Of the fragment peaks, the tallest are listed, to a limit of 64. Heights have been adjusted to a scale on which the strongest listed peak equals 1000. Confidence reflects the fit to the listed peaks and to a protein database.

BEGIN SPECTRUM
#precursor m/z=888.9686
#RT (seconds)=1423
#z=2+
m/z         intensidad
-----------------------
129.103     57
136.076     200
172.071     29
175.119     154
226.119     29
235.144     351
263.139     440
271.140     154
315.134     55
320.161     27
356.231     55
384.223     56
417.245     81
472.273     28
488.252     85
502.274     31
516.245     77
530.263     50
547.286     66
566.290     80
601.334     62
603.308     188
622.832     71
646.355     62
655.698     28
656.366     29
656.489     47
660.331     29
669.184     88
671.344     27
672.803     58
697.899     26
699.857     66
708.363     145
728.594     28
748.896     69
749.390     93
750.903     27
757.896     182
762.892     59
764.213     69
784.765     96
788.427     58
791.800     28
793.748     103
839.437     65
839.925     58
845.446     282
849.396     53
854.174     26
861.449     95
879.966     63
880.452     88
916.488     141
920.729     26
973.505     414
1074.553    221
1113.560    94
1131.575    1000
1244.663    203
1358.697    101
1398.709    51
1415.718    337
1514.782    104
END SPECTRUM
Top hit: VYVGNLGTGAGK[Carbamidomethyl]GELER (confidence 0.60); alternatively VYVGNLGTGAGKGE[Carbamidomethyl]LER (confidence 0.30)
Same sequence; the site is what is uncertain.
Protein match: Serine/arginine-rich splicing factor 7 (SRSF7, Q16629) | Location: 13-29
Peaks accounted for, assuming the first: 136.076 = imm Y, 172.071 = int GN, 175.119 = y1, 235.144 = a2, 263.139 = b2, 271.140 = int VGN, 320.161 = int YVG, 384.223 = int VGNL, 417.245 = y3, 516.245 = b5-NH3, 566.290 = y11^2, 603.308 = y5, 622.832 = y12^2, 646.355 = b6, 671.344 = y13-NH3^2, 699.857 = y14-NH3^2, 708.363 = y14^2, 748.896 = y15-H2O^2, 749.390 = y15-NH3^2, 757.896 = y15^2, 788.427 = y6, 839.437 = y16^2, 845.446 = y7, 861.449 = b9, 879.966 = precursor-H2O^2, 880.452 = precursor-NH3^2, 916.488 = y8, 973.505 = y9, 1074.553 = y10, 1113.560 = y11-H2O, 1131.575 = y11, 1244.663 = y12, 1358.697 = y13, 1398.709 = y14-NH3, 1415.718 = y14, 1514.782 = y15

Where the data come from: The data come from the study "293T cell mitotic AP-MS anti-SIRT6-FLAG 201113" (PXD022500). The sample material stems from Homo sapiens. Experimental condition: strain: HEK293T; material: cells; treatment: paclitaxel (mitotic arrest); time: mitosis; medium: DMEM with 10% fetal bovine serum; extract: anti-FLAG immunoprecipitation, in-gel digest. Protein cleavage by trypsin. Fragmentation was carried out by HCD, with Q Exactive HF as the instrument.